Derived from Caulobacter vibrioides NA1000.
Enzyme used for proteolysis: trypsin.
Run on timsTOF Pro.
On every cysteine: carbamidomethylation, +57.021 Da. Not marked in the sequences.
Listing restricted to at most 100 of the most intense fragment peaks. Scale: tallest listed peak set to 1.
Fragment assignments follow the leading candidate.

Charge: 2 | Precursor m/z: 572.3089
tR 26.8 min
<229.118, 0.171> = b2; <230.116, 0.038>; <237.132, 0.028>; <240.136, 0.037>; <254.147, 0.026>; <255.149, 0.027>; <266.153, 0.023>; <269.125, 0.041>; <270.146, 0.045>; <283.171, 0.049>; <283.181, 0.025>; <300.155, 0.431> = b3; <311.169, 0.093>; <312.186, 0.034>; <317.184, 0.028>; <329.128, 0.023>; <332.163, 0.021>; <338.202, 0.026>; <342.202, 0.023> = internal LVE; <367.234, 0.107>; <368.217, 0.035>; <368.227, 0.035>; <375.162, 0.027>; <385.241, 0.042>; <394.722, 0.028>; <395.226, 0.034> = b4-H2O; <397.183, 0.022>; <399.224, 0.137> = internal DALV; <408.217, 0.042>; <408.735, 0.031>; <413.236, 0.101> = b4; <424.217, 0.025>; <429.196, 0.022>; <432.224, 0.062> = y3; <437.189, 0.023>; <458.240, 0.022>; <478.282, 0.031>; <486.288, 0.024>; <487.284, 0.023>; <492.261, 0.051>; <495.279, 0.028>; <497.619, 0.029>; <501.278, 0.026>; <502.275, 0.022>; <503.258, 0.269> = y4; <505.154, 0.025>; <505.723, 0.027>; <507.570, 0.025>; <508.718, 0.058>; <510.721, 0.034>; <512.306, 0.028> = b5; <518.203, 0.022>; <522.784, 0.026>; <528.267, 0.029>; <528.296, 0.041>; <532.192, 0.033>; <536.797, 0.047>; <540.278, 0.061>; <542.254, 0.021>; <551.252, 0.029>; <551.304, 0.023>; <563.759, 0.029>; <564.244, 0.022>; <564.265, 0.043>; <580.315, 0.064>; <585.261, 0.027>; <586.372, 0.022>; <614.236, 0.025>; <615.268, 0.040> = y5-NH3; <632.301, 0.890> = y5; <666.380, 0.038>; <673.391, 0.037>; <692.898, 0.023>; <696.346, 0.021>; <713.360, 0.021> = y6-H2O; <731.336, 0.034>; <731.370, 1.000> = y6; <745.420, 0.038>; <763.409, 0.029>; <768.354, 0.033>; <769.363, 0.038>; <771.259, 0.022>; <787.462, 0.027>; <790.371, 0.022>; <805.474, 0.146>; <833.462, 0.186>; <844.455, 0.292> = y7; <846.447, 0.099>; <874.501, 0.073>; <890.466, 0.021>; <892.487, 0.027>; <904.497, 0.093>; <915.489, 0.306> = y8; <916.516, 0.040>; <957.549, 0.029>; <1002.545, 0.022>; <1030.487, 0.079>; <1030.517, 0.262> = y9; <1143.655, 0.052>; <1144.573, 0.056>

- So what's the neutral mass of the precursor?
  Neutral mass: 1142.603 Da; formula: (m/z − 1.00728) × 2.

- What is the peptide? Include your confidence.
  IDALVEAQER (prob. 0.90)

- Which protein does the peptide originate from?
  Type I restriction-modification system specificity subunit (CCNA_00657, A0A0H3C7H7), residues 190 to 199.

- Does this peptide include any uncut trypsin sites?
  No missed sites.

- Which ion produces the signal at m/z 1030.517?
  The ion observed at m/z 1030.517 is y9. It represents the last 9 residues (DALVEAQER), charge 1+.